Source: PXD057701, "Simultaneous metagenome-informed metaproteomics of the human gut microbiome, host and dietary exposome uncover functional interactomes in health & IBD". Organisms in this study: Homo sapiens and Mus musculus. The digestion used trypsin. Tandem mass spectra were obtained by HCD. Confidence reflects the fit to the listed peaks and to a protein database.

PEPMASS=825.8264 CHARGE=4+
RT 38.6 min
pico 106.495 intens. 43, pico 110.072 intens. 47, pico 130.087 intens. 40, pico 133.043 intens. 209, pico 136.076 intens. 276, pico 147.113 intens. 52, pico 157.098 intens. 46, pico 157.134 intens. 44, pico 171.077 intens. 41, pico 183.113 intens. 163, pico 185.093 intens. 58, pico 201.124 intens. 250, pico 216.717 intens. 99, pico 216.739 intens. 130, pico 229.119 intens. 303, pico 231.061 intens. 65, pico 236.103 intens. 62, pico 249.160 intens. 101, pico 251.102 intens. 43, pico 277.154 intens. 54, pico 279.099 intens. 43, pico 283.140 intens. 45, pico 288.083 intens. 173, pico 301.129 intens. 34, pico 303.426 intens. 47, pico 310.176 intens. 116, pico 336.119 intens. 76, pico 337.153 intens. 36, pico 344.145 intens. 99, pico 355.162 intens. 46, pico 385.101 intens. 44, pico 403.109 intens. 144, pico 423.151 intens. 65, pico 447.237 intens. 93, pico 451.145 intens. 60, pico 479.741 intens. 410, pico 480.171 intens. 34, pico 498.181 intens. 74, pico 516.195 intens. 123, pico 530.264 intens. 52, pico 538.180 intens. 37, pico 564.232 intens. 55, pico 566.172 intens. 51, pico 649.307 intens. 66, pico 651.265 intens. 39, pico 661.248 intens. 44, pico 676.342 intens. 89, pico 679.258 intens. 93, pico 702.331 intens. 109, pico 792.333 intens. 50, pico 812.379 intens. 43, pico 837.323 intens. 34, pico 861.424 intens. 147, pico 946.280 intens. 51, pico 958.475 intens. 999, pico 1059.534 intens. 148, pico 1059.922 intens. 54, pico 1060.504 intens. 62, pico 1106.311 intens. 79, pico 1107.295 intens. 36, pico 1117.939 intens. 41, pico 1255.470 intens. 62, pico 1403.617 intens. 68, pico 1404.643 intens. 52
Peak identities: y1 +K at 147.113, y2 +Y at 310.176, y3 +H at 447.237, y5 +TQ at 676.342, y7 +GQ at 861.424, y8 +P at 958.475, y8++ at 479.741, y9 +T at 1059.534, y9++ at 530.264, y12++ +PSC[Carbamidomethyl] at 702.331, y18++ at 1059.922, b2 +LD at 229.119, b3 +D at 344.145, b5 +GD at 516.195, b6 +Y at 679.258, b7 +L at 792.333, y1-NH3 at 130.087, b5-H2O at 498.181, b6-H2O at 661.248, a2 at 201.124, a6 at 651.265, internal PS-CO at 157.098, internal PS at 185.093, internal DD at 231.061, internal YL-CO at 249.160, internal DY-CO at 251.102, internal YL at 277.154, internal DY at 279.099, internal PGQ at 283.140, internal DDG at 288.083, internal HY at 301.129, internal GDY at 336.119, internal DDGD at 403.109, internal DGDY at 451.145, internal PGQTQH at 649.307, immonium H at 110.072, immonium C(cam) at 133.043, immonium Y at 136.076
ID: LDDGDYLC[Carbamidomethyl]DDGC[Carbamidomethyl]HNSC[Carbamidomethyl]PSC[Carbamidomethyl]TPGQTQHYK
Confidence: 0.99
Modified residues: carbamidomethylation on C8, carbamidomethylation on C12, carbamidomethylation on C16 and carbamidomethylation on C19; Chemical formula: C132H194N40O52S4; Theoretical neutral mass: 3299.2649 Da; Precursor mass error: +3.5 ppm; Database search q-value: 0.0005; Protein: Mucin-2 (Fcgbp, E9Q9C6); Residues: 226-253; Species: Mus musculus